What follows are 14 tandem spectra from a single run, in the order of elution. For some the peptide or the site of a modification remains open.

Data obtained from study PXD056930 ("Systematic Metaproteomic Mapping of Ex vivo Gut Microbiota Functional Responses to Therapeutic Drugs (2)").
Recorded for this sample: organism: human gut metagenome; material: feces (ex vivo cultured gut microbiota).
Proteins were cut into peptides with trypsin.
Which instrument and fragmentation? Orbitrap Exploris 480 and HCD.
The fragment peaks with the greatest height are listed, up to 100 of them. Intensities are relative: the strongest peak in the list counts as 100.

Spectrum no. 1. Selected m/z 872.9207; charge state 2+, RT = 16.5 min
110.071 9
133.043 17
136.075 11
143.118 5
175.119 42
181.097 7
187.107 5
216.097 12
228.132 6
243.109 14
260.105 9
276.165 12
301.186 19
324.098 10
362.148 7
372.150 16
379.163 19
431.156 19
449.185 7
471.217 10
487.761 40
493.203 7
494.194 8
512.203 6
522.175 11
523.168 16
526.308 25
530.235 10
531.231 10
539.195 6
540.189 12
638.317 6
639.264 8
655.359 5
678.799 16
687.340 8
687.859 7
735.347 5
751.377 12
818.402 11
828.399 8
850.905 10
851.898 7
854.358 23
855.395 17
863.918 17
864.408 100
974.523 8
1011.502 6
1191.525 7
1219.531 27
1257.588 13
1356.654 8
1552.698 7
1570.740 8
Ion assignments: 175.12 y1 +R; 276.17 y2 +T; 526.31 y4 +HL; 655.36 y5 +E; 818.40 y6 +Y; 974.52 y7 +R; 487.76 y7++; 687.34 y11++; 751.38 y12++ +Q; 372.15 b3 +NEQ; 471.22 b4 +V; 1219.53 b10; 678.80 b11++ +H; 735.35 b12++ +L; 1570.74 b13 +T; 638.32 y5-NH3; 1257.59 y10-NH3; 1356.65 y11-NH3; 639.26 b6-NH3; 1552.70 b13-H2O; 216.10 a2; 863.92 precursor-H2O++; 864.41 precursor-NH3++; 228.13 QV internal; 110.07 Imm-H; 136.08 Imm-Y
Match: NEQVANDRYEHLTR
Confidence: low, 45%
Other possibilities: NQEVANDRYEHLTR, very low, 35%
Neutral mass: 1743.827 Da

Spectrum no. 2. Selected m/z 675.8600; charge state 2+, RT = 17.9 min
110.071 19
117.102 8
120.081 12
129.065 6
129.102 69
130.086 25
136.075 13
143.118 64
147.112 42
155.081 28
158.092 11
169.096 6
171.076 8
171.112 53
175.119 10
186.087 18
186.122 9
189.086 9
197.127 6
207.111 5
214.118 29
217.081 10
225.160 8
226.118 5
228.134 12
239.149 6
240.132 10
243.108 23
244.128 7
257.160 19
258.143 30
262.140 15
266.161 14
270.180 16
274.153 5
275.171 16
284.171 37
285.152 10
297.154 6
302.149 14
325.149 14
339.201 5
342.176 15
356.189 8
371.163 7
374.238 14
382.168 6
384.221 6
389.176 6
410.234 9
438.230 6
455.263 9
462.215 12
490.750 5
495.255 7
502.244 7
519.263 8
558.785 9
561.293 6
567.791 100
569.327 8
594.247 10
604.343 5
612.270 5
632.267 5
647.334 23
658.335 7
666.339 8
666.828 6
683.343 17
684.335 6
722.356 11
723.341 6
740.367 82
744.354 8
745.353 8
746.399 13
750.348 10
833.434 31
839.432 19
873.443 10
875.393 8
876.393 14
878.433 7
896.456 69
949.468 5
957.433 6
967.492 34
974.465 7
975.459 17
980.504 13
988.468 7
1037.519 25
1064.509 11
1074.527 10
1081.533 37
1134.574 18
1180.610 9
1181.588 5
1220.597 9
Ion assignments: 147.11 y1 +K; 284.17 y2 +H; 683.34 y6; 740.37 y7 +G; 839.43 y8 +V; 896.46 y9 +G; 967.49 y10 +A; 1081.53 y11 +N; 1180.61 y12 +V; 171.11 b2 +GI; 270.18 b3 +V; 384.22 b4 +N; 455.26 b5 +A; 129.10 y1-H2O; 130.09 y1-NH3; 266.16 y2-H2O; 723.34 y7-NH3; 1064.51 y11-NH3; 438.23 b5-NH3; 495.26 b6-NH3; 143.12 a2; 214.12 GVG internal; 228.13 AGV internal; 243.11 NAG internal; 342.18 VNAG internal; 110.07 Imm-H
Match: GIVNAGVGN(deam)GNIHK
Confidence: moderate, 80%
Other possibilities: GIVNAGVGNGN(deam)IHK, very low, 15%
Neutral mass: 1349.705 Da

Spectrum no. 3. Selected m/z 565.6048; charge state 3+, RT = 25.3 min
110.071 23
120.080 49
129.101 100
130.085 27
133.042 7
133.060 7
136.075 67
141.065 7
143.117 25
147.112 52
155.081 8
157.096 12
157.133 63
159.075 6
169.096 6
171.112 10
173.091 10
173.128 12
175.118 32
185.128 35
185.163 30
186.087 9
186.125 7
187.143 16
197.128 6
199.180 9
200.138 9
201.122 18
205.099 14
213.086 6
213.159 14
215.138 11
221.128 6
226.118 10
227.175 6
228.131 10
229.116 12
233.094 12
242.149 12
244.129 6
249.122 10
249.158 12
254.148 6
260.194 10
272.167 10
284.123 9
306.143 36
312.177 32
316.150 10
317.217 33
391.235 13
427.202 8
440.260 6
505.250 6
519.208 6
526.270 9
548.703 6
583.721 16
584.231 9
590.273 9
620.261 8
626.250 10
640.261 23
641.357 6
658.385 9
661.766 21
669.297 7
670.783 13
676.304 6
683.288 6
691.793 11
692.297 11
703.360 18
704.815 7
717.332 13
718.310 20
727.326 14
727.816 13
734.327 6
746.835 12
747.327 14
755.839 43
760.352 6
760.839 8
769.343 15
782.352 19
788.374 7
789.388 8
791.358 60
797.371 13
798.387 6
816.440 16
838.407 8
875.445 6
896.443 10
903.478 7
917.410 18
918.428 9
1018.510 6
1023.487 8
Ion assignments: 147.11 y1 +K; 260.19 y2 +I; 317.22 y3 +G; 658.39 y6 +QNV; 620.26 y11++; 670.78 y12++ +T; 727.33 y13++ +L; 755.84 y14++ +G; 791.36 y15++ +A; 185.13 b2 +LA; 242.15 b3 +G; 641.36 b7; 129.10 y1-H2O; 130.09 y1-NH3; 519.21 y9-NH3++; 746.84 y14-H2O++; 747.33 y14-NH3++; 782.35 y15-H2O++; 157.13 a2
Match: LAGLTGQNEDQNVGIK + a calcium ion in place of two protons (+37.947 Da) (site open)
Confidence: high, 90%
Neutral mass: 1693.793 Da

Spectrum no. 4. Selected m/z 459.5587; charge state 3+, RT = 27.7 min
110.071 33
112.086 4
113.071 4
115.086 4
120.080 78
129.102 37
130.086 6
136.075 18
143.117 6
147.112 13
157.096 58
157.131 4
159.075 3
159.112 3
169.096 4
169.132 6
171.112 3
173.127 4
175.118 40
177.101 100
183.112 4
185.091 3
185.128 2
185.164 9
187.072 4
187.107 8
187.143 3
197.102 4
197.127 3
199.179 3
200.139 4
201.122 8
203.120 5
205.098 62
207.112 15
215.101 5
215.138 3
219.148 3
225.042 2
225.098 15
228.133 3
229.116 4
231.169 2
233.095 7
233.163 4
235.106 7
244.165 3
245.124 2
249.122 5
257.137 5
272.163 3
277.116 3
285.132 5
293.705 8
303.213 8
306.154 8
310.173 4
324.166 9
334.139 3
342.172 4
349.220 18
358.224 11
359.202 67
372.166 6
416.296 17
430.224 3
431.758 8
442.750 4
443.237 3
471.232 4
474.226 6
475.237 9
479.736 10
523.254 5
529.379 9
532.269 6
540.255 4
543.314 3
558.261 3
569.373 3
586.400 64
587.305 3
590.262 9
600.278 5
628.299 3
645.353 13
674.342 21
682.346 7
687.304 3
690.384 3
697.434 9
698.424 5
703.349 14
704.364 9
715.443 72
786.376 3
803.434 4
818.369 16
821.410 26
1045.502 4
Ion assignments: 175.12 y1 +R; 359.20 y3 +PS; 474.23 y4 +D; 587.31 y5 +I; 674.34 y6 +S; 821.41 y7 +F; 479.74 y8++ +H; 1045.50 y9 +S; 523.25 y9++; 233.10 b2 +TM; 558.26 b10++; 245.12 y2-NH3; 342.17 y3-NH3; 471.23 y8-NH3++; 205.10 a2; 306.15 VSH-H2O internal; 324.17 VSH internal; 372.17 SHF internal; 110.07 Imm-H; 112.09 Imm-R-NH3; 120.08 Imm-F
Match: TMVSHFSIDPSR
Confidence: very high, 99%
Cleavages seen: 10 of 11
Neutral mass: 1375.654 Da
Residues the ladder does not order: T1-M2

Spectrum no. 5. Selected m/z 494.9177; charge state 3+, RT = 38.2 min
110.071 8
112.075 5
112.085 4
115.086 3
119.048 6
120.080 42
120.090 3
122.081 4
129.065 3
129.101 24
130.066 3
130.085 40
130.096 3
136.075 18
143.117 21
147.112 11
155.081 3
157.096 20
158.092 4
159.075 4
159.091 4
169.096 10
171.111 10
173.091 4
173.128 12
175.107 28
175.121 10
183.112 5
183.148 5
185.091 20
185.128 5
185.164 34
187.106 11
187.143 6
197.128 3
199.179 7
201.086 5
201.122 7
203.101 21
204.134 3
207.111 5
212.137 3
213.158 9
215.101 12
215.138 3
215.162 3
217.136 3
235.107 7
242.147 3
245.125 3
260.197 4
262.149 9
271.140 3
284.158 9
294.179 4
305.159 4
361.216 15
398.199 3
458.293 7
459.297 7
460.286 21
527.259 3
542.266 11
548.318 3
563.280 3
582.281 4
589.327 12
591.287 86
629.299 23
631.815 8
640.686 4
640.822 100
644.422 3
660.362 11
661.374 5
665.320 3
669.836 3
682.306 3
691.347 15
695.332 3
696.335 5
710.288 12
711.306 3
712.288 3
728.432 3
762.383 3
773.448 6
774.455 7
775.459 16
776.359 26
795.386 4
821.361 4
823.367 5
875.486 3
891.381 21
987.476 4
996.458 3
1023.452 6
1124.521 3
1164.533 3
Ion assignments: 262.15 y2 +SR; 361.22 y3 +V; 460.29 y4 +V; 589.33 y5 +E; 660.36 y6 +A; 773.45 y7 +I; 527.26 y9++ +E(na)E; 591.29 y11++ +GA; 640.82 y12++ +V; 691.35 y13++ +T; 203.10 b2 +TT; 710.29 b7; 823.37 b8 +I; 1023.45 b10 +AE; 158.09 y1-NH3; 245.13 y2-NH3; 1164.53 y11-NH3; 582.28 y11-H2O++; 631.82 y12-H2O++; 185.09 b2-H2O; 284.16 b3-H2O; 175.11 a2; 129.07 GA internal; 129.10 VG-CO internal; 157.10 VG internal; 169.10 VS-H2O internal; 173.09 AE-CO internal; 173.13 TV-CO internal; 183.11 TV-H2O internal; 185.13 IA internal; 187.11 VS internal; 201.09 AE internal; 201.12 TV internal; 112.09 Imm-R-NH3
Match: TTVGAEEIAEVVSR, carrying a sodium ion in place of a proton (+21.982 Da) at an undetermined site
Confidence: high, 90%
Neutral mass: 1481.731 Da

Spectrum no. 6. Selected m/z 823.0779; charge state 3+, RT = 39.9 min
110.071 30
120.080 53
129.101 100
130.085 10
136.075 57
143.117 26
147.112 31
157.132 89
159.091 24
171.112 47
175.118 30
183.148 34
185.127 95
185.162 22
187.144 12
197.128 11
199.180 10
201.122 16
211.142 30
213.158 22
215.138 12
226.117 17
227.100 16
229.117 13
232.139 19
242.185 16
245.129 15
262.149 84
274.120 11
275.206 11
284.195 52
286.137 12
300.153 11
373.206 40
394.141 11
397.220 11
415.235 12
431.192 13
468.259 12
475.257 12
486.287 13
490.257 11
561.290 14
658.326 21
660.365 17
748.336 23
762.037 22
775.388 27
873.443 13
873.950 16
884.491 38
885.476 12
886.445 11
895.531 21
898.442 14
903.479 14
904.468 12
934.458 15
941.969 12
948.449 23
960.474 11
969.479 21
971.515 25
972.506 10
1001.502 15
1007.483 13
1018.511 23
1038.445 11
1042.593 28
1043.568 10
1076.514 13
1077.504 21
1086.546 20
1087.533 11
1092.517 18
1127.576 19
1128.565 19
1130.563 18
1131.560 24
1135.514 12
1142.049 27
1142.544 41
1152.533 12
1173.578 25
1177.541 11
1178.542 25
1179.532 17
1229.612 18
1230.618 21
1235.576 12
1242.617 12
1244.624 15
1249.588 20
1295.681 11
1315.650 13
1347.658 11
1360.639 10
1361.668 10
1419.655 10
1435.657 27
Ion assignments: nothing assigned
Match: no confident match
Neutral mass: 2466.212 Da

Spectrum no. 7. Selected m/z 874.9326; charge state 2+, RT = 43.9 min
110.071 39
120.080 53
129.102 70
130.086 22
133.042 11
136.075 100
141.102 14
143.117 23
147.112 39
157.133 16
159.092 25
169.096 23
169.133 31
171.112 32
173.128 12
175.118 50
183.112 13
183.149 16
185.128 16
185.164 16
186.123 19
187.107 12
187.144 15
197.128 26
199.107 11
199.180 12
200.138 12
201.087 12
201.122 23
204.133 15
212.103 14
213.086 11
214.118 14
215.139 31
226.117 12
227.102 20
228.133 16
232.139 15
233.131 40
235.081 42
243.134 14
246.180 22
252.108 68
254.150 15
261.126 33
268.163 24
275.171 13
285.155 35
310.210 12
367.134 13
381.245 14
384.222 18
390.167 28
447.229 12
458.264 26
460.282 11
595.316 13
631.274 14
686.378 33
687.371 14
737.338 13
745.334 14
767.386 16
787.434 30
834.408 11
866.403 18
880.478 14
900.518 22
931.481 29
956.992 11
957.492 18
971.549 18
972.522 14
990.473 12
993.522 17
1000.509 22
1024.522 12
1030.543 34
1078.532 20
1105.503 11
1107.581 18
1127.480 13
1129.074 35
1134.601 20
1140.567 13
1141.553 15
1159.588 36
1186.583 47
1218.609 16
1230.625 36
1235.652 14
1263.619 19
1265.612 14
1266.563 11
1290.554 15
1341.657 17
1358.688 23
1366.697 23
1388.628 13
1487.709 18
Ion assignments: 175.12 y1 +R; 232.14 y2 +G; 447.23 y4 +NT; 931.48 y8; 1030.54 y9 +V; 1159.59 y10 +E; 1230.63 y11 +A; 1358.69 y12 +Q; 1487.71 y13 +E; 261.13 b2 +M(ox)L; 390.17 b3 +E; 1341.66 y12-NH3; 197.13 b2-CH4SO; 233.13 a2
Match: M(ox)LEQAEVEELLNTGR at M+1
Confidence: very high, 99%
Cleavages seen: 9 of 14
Neutral mass: 1747.851 Da (M+1 peak)
Residues the ladder does not order: M1-L2, E8-L11, N12-T13

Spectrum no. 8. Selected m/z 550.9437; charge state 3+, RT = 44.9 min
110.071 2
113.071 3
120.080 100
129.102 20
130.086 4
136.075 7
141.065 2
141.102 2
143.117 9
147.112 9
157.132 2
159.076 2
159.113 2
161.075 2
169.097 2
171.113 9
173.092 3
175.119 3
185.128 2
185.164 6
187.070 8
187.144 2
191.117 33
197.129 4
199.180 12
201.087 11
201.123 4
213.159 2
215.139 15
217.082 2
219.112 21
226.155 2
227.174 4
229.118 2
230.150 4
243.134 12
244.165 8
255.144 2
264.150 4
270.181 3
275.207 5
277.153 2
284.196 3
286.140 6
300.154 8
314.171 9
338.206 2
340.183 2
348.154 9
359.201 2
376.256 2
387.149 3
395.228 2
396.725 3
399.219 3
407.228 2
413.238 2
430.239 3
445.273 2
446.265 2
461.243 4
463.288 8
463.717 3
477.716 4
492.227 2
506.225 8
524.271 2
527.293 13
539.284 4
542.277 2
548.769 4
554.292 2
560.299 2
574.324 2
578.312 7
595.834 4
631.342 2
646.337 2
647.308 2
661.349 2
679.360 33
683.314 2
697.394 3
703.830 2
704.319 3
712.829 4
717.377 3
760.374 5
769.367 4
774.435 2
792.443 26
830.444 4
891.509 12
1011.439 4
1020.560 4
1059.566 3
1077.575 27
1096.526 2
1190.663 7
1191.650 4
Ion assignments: 175.12 y1 +R; 359.20 y3 +SP; 430.24 y4 +A; 527.29 y5 +P; 264.15 y5++; 697.39 y7 +GI; 712.83 y13++; 769.37 y14++ +L; 227.17 b2 +LL; 284.20 b3 +G; 413.24 b4 +E; 560.30 b5 +F; 1011.44 b9; 255.14 y2-NH3; 703.83 y13-H2O++; 704.32 y13-NH3++; 395.23 b4-H2O; 199.18 a2; 300.15 LGE internal; 120.08 Imm-F
Match: LLGEFNLEGIPASPR plus a calcium ion in place of two protons (+37.947 Da), site not determined
Confidence: moderate, 75%
Neutral mass: 1649.809 Da

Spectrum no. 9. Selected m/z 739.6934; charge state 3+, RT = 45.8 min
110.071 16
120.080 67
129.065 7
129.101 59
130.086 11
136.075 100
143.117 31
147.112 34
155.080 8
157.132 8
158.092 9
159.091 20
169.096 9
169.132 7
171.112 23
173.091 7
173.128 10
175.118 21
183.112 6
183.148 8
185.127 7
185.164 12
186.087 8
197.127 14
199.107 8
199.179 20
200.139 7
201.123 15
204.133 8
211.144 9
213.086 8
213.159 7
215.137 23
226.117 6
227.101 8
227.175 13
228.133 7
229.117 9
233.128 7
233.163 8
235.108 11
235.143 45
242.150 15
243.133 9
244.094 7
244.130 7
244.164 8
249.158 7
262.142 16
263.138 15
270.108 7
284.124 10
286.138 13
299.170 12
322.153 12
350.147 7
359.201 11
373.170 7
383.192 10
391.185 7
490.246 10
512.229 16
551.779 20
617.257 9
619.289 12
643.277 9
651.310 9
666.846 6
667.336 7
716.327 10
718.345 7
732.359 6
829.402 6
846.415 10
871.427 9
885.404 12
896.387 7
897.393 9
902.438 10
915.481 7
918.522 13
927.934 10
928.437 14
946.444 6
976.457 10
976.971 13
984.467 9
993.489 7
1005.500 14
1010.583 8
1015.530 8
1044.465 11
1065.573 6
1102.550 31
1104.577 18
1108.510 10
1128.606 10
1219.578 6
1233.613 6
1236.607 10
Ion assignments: 147.11 y1 +K; 1005.50 y9; 1102.55 y10 +P; 551.78 y10++; 732.36 y13++ +MVM; 846.42 y15++ +VE; 243.13 b2 +EL; 885.40 b8; 984.47 b9 +V; 129.10 y1-H2O; 130.09 y1-NH3; 215.14 a2
Match: ELPEGVEMVMPGDNIQMTVK
Confidence: high, 85%
Cleavages seen: 8 of 19
Neutral mass: 2216.058 Da
Residues the ladder does not order: E1-L2, P3-G5, V6-E7, G12-V19

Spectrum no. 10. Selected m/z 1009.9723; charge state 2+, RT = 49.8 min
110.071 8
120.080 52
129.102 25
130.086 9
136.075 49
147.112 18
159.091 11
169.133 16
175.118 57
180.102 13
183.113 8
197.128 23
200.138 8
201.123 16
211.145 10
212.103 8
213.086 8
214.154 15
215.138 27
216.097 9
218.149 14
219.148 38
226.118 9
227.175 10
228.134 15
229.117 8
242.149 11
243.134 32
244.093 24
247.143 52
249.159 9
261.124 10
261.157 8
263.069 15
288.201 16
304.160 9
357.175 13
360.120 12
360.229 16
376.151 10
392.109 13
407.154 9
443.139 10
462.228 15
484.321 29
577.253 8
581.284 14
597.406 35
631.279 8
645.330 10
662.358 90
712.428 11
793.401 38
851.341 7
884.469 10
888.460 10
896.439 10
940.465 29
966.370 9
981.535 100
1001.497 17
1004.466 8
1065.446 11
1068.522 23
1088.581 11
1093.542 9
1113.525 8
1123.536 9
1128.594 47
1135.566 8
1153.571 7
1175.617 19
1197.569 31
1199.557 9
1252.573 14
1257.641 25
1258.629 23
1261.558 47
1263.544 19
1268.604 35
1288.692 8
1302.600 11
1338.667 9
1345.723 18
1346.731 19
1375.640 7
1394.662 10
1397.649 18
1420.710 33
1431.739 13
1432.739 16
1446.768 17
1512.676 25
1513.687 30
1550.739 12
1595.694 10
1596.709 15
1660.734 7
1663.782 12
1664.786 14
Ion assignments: nothing assigned
Match: none found
Neutral mass: 2017.930 Da

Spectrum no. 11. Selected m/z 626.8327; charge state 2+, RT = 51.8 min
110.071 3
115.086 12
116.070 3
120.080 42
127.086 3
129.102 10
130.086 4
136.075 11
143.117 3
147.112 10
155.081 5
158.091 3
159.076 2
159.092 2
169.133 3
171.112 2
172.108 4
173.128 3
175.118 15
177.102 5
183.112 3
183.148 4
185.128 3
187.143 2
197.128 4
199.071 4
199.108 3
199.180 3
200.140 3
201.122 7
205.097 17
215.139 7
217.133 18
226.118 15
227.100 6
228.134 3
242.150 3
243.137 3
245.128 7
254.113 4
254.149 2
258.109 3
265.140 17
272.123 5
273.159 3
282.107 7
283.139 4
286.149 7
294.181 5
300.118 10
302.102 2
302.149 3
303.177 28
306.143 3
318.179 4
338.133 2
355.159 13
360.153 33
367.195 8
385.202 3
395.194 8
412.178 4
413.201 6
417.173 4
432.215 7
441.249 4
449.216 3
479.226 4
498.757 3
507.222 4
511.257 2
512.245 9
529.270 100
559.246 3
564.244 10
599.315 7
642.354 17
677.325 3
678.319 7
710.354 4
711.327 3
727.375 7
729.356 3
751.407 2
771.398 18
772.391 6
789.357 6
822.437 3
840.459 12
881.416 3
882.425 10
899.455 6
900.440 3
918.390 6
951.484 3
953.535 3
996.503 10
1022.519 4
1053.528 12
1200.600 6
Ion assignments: 147.11 y1 +K; 294.18 y2 +F; 441.25 y3 +F; 599.32 y5 +SA; 727.38 y6 +Q; 840.46 y7 +L; 953.54 y8 +I; 199.07 b2 +TN(-nh3); 300.12 b3 +T; 413.20 b4 +I; 129.10 y1-H2O; 130.09 y1-NH3; 710.35 y6-NH3; 282.11 b3-H2O; 395.19 b4-H2O; 272.12 a3; 120.08 Imm-F
Match: TN(-nh3)TILQSAFFK
Confidence: moderate, 70%
Neutral mass: 1251.651 Da

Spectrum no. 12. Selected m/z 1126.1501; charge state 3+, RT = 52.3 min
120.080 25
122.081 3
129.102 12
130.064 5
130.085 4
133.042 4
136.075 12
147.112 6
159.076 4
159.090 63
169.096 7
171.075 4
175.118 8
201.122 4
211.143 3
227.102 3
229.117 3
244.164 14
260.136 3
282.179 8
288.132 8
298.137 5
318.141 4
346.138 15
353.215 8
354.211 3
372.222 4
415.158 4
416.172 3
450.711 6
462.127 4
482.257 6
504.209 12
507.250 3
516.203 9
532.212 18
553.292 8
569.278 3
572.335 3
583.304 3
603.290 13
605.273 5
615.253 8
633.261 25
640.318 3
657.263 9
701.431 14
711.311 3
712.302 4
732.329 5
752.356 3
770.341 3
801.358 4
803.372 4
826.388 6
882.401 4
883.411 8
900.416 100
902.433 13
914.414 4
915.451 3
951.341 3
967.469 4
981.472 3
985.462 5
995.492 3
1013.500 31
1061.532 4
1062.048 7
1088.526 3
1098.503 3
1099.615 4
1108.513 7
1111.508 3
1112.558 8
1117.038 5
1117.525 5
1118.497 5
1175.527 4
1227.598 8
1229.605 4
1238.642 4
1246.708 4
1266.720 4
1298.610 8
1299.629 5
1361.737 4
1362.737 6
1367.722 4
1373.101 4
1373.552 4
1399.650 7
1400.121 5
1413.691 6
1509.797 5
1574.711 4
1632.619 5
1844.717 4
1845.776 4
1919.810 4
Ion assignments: 147.11 y1 +K; 244.16 y2 +P; 372.22 y3 +Q; 603.29 y5 +AC(cam); 732.33 y6 +E; 803.37 y7 +A; 900.42 y8 +P; 450.71 y8++; 1013.50 y9 +L; 507.25 y9++; 1112.56 y10 +V; 1227.60 y11 +D; 1298.61 y12 +A; 346.14 b3 +TN(-nh3)F; 532.21 b4 +W; 633.26 b5 +T; 801.36 b7 +PA; 985.46 b9 +LA; 129.10 y1-H2O; 130.09 y1-NH3; 354.21 y3-H2O; 882.40 y8-H2O; 883.41 y8-NH3; 995.49 y9-H2O; 1844.72 y16-NH3; 615.25 b5-H2O; 712.30 b6-H2O; 967.47 b9-H2O; 171.08 a2; 318.14 a3; 159.08 AS internal; 169.10 PA internal; 211.14 LP internal; 260.14 WT-CO internal; 282.18 PAL internal; 288.13 WT internal; 298.14 PAE internal; 353.22 PALA internal; 462.13 C(cam)DAD internal; 482.26 PALAE internal; 553.29 PALAEA internal; 657.26 PAEAC(cam)Q internal; 120.08 Imm-F; 133.04 Imm-C(cam); 159.09 Imm-W
Match: TN(-nh3)FWTPALAEASGEGC(cam)QC(cam)DADVLPAEAC(cam)QPK
Confidence: moderate, 70%
Neutral mass: 3375.428 Da

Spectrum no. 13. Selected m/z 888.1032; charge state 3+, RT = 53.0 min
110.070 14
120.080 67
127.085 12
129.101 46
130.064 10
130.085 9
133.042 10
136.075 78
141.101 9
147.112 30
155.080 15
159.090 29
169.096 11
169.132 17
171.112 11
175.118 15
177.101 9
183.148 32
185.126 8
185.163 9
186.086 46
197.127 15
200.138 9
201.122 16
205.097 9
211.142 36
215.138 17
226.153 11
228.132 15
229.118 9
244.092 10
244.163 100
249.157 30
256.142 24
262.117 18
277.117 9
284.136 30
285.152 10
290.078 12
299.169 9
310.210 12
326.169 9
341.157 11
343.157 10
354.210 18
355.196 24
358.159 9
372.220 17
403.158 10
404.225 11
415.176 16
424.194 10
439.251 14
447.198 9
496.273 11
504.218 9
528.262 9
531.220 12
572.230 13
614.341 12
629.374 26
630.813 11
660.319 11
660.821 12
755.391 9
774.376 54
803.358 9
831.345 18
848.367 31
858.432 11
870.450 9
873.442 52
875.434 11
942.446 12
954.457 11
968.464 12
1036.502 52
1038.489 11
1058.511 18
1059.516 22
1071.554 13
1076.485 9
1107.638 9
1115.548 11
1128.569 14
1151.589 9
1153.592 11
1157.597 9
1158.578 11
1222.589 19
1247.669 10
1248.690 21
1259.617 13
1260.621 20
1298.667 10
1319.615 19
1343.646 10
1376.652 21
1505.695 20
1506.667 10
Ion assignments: 147.11 y1 +K; 244.16 y2 +P; 372.22 y3 +Q; 614.34 y5 +EL; 774.38 y6 +C(cam); 873.44 y7 +V; 1036.50 y8 +Y; 1222.59 y9 +W; 660.32 y10++ +P; 1376.65 y11 +G; 1505.70 y12 +E; 848.37 b7; 1058.51 b9 +PL; 1343.65 b12 +VEG; 129.10 y1-H2O; 130.09 y1-NH3; 226.15 y2-H2O; 354.21 y3-H2O; 355.20 y3-NH3; 831.35 b7-NH3; 249.16 a2; 310.21 VPL internal; 341.16 GPW internal; 343.16 INN(deam) internal; 403.16 C(cam)EL internal; 439.25 PLVE internal; 447.20 PWY internal; 496.27 PLVEG internal; 504.22 GPWY internal; 531.22 C(cam)ELQ internal; 133.04 Imm-C(cam); 136.08 Imm-Y; 159.09 Imm-W; 660.82 y10++ isotope; 1059.52 b9 isotope
Match: YINN(deam)DQVPLVEGPWYVC(cam)ELQPK
Confidence: low, 55%
Other possibilities: YIN(deam)NDQVPLVEGPWYVC(cam)ELQPK, very low, 35%; YINNDQ(deam)VPLVEGPWYVC(cam)ELQPK, very low, 5%
Neutral mass: 2661.288 Da

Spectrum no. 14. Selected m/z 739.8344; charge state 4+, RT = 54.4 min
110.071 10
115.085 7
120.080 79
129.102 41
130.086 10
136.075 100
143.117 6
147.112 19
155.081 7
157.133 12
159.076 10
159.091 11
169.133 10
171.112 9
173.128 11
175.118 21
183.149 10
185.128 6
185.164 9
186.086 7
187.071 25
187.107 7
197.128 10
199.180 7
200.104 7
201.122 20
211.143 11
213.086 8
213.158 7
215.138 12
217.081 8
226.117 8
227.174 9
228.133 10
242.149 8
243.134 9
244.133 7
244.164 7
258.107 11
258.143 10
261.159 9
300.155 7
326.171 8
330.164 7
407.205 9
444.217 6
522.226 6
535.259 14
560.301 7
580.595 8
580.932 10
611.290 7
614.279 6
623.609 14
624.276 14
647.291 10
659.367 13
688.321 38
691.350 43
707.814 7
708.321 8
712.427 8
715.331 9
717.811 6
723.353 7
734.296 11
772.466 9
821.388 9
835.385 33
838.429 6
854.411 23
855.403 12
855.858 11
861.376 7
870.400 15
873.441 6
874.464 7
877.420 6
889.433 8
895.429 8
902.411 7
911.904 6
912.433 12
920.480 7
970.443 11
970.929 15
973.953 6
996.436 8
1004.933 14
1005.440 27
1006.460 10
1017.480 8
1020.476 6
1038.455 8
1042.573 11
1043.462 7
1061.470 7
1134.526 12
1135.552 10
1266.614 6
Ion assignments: 175.12 y1 +R; 407.21 y3 +TM; 535.26 y4 +Q; 691.35 y6 +GV; 854.41 y7 +Y; 1017.48 y8 +Y; 715.33 y12++; 911.90 y15++ +LE(ca)I; 1004.93 y17++ +GE; 1061.47 y18++ +L; 688.32 b6; 835.39 b7 +F; 1134.53 b10 +LGE; 707.81 b12++ +LE(ca); 870.40 b15++ +IPD; 970.44 b17++ +EA; 996.44 y17-NH3++; 861.38 b15-H2O++; 1043.46 b18-NH3++; 300.16 LGE internal; 326.17 IPD internal; 330.16 IES internal; 120.08 Imm-F; 136.08 Imm-Y; 708.32 b12++ isotope; 1005.44 y17++ isotope
Match: SRIESDFLGELEIPDEAYYGVQTMR + a calcium ion in place of two protons (+37.947 Da) (site open)
Confidence: high, 90%
Neutral mass: 2955.308 Da